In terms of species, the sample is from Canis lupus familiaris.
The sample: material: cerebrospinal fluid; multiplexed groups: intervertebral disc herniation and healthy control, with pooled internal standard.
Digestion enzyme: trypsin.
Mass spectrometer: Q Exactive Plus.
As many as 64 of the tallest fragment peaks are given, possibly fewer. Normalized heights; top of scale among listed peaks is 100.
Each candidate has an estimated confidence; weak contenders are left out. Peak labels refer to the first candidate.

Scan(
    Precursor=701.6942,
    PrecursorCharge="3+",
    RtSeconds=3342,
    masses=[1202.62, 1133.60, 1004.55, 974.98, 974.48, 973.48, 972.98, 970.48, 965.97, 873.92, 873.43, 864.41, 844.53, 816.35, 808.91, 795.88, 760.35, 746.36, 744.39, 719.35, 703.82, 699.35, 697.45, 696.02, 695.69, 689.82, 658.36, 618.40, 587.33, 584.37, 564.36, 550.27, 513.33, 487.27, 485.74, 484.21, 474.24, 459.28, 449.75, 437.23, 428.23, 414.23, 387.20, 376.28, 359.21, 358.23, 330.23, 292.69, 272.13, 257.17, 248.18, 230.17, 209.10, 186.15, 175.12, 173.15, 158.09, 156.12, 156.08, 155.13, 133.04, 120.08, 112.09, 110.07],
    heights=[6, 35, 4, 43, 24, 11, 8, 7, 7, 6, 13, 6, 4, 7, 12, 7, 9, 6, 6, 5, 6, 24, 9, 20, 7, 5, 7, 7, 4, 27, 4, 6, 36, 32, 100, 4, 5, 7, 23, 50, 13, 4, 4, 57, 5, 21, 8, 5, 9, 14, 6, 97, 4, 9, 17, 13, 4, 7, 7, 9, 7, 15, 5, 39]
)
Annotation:
immonium H	110.07
immonium R-17	112.09
immonium F	120.08
immonium C(cam)	133.04
int(AH)	209.10
intact tag	230.17
y2^2	257.17
int(DR)	272.13
y3^2	292.69
a1	330.23
b1	358.23
y1	376.28
b5^2	428.23
a2	459.28
int(PDRN(+0.98))	484.21
b6^2	485.74
b2	487.27
y2	513.33
b7^2	550.27
y3	584.37
parent-18^3	695.69
parent-17^3	696.02
y4	697.45
b4	699.35
b10^2	760.35
b11^2	795.88
y11^2	808.91
y5	844.53
b12^2	864.41
y12^2	873.43
b6	970.48
y6	1004.55
y7	1133.60
Best match: (+229.16)-QEPDRN(+0.98)EC(+57.02)FLAHK(+229.16)
Confidence: confident
Could also be: nothing close
Precursor mass error: -0.6 ppm
Explained intensity: 67%
Cleavages seen: 11 of 12
Source protein: Albumin (ALB, P49822)
Position in protein: 118-130
Observed mass: 2102.061 Da
Order not fixed by the main ion series: P3-D4